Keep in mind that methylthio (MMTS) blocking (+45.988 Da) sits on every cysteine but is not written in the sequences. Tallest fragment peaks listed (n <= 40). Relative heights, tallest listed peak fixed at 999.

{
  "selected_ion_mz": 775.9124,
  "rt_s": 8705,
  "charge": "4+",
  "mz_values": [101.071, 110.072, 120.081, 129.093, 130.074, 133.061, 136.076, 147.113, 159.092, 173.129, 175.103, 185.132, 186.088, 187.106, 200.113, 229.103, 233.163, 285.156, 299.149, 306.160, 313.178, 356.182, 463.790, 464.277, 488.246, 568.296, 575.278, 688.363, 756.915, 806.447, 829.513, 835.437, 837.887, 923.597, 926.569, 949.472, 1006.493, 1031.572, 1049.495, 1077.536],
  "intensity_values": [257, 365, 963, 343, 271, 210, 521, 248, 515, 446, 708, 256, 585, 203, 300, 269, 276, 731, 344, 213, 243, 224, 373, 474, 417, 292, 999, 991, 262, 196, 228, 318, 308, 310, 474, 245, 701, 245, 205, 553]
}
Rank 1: NAVAQLIQVAGHPNVVINNAAGNFISPSER, 0.90
Chemical formula: C135H218N42O42; Theoretical neutral mass: 3099.6214 Da; Error: -0.3 ppm; Intensity explained: 47%; Bond coverage: 11 of 29; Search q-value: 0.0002; Organism: Gallus gallus; Order not fixed by the main ion series: N1-A2, A4-V15, I17-A20, P27-R30
Assignments: immonium Q at 101.071, immonium H at 110.072, immonium F at 120.081, b2 at 186.088, b3 at 285.156, y4 at 488.246, y5 at 575.278, y6 at 688.363, b15^2 at 756.915, b16^2 at 806.447, y7 at 835.437, y8 at 949.472, y9 at 1006.493, y10 at 1077.536

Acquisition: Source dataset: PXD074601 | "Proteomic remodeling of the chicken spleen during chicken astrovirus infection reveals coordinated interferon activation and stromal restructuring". The sample comes from Gallus gallus. Sample conditions: strain: specific-pathogen-free White Leghorn; material: spleen; time: 4 days post-infection. The proteins had been digested by trypsin. These spectra were measured on Q Exactive.